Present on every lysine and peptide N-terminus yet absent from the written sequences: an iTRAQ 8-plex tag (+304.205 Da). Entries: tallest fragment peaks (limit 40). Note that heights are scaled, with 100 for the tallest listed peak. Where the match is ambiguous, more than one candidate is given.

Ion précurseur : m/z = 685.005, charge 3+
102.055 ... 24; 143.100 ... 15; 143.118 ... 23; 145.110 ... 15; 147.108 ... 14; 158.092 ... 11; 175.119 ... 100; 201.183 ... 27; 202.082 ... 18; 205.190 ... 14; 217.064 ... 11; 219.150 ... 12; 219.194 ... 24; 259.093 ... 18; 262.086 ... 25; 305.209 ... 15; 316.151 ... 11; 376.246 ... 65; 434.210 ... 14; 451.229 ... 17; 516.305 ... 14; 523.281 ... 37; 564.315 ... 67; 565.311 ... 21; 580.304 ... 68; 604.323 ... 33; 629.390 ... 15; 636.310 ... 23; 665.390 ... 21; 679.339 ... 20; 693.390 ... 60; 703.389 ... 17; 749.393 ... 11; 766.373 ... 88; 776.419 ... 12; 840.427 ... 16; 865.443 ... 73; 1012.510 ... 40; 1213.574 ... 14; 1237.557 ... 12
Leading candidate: AM(ox)GIM(ox)NSFVSDIFER, 0.99
Modified residues: oxidation on M2 and oxidation on M5; Bond coverage: 12 of 14; Measured neutral mass: 2051.993 Da; Order not fixed by the main ion series: N6-S7, F13-E14
Annotated peaks:
102.055 ... 24 [imm(E)]; 143.100 ... 15 [?]; 143.118 ... 23 [?]; 145.110 ... 15 [?]; 147.108 ... 14 [?]; 158.092 ... 11 [y1-NH3]; 175.119 ... 100 [y1]; 201.183 ... 27 [?]; 202.082 ... 18 [int. NS]; 205.190 ... 14 [?]; 217.064 ... 11 [?]; 219.150 ... 12 [?]; 219.194 ... 24 [?]; 259.093 ... 18 [?]; 262.086 ... 25 [int. M(ox)N]; 305.209 ... 15 [?]; 316.151 ... 11 [int. SDI]; 376.246 ... 65 [b1]; 434.210 ... 14 [?]; 451.229 ... 17 [y3]; 516.305 ... 14 [b3-CH4SO]; 523.281 ... 37 [b2]; 564.315 ... 67 [y4]; 565.311 ... 21 [?]; 580.304 ... 68 [b3]; 604.323 ... 33 [?]; 629.390 ... 15 [b4-CH4SO]; 636.310 ... 23 [?]; 665.390 ... 21 [a4]; 679.339 ... 20 [y5]; 693.390 ... 60 [b4]; 703.389 ... 17 [?]; 749.393 ... 11 [?]; 766.373 ... 88 [y6]; 776.419 ... 12 [?]; 840.427 ... 16 [b5]; 865.443 ... 73 [y7]; 1012.510 ... 40 [y8]; 1213.574 ... 14 [y10]; 1237.557 ... 12 [?]

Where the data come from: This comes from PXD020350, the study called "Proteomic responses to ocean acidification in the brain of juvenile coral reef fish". The biological material was derived from Acanthochromis polyacanthus. Sample conditions: material: whole brain; time: juvenile, 5 weeks old; extract: protein, tryptic peptides, SCX fractionated; mixed channels: control and elevated CO2 (short-term, long-term, inter-generational) for sensitive and tolerant parental phenotypes. The peptides come from proteins digested with trypsin. Mass spectrometer: Q Exactive HF.